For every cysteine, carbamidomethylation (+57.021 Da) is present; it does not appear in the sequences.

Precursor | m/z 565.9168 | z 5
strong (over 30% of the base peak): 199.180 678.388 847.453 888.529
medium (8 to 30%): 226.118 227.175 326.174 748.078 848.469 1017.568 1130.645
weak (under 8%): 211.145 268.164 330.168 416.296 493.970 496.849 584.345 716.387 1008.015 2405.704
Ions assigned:
416.296 → y3 +RLK
678.388 → y5 +FD
888.529 → y7 +PL
1017.568 → y8 +E
1130.645 → y9 +I
748.078 → y19+++
227.175 → b2 +II
584.345 → b6
199.180 → a2
211.145 → int(PI)
Top candidate: IIATANPIDYTHSGKIIEPLFDRLK
P(correct): 0.90
Next best: nothing close
Mods: none
Calculated mass: 2824.5487 Da
Error: -0.4 ppm
Backbone bonds with an ion: 7 of 24
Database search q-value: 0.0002
Source protein: Putative Mg-chelatase subunit (NVIE_008220, A0A060HIB4)
Taxon: Nitrososphaera viennensis
Order not fixed by the main ion series: A3-N6, P7-I16, P19-L20, F21-D22, R23-K25

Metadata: Species sampled: Nitrososphaera viennensis EN76. Sample details: strain: EN76; material: cells; treatment: copper limitation (TETA chelator); time: 13 days; extract: TRIzol protein extract. The digestion used trypsin. Acquisition instrument: Q Exactive Plus. Multiply charged fragments may be listed at their singly charged m/z, since the data were charge-deconvoluted.